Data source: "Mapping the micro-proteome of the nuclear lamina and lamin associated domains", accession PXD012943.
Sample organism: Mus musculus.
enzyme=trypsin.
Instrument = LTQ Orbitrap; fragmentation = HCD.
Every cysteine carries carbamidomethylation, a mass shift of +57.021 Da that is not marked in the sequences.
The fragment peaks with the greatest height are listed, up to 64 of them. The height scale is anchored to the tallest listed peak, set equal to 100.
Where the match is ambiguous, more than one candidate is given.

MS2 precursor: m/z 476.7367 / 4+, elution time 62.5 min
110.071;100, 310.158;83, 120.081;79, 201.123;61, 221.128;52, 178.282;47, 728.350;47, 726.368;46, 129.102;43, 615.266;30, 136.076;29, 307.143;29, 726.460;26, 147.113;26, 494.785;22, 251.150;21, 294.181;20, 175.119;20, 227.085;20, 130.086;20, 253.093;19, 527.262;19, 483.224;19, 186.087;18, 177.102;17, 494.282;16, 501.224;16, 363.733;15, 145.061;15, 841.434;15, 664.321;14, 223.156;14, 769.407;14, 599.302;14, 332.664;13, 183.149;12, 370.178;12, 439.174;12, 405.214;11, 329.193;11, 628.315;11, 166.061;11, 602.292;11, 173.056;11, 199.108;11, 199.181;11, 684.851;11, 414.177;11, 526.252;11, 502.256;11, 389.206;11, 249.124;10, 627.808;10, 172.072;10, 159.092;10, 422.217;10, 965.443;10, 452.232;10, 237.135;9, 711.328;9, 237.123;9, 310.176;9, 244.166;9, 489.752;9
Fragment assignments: y1 = 147.113, y2 = 307.143, y4 = 501.224, y5 = 615.266, y6 = 728.350, y7 = 841.434, y8²⁺ = 489.752, y10²⁺ = 627.808, y12³⁺ = 502.256, b2 = 173.056, y1-H2O = 129.102, y1-NH3 = 130.086, y6-NH3 = 711.328, a2 = 145.061, internal-FEH = 414.177, internal-GQVH = 422.217, internal-HLFE = 527.262, imm(H) = 110.071, imm(F) = 120.081, y10²⁺ 13C = 628.315
Match: DGQVHLFEHILNGHCK
ID confidence: 99%
Runners-up: none close
Elemental formula: C83H126N26O24S
Monoisotopic mass: 1902.9159 Da
Cleavages seen: 10 of 15
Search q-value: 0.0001
Residues the ladder does not order: D1-G2, Q3-V4, H5-L6, F7-E8, G13-H14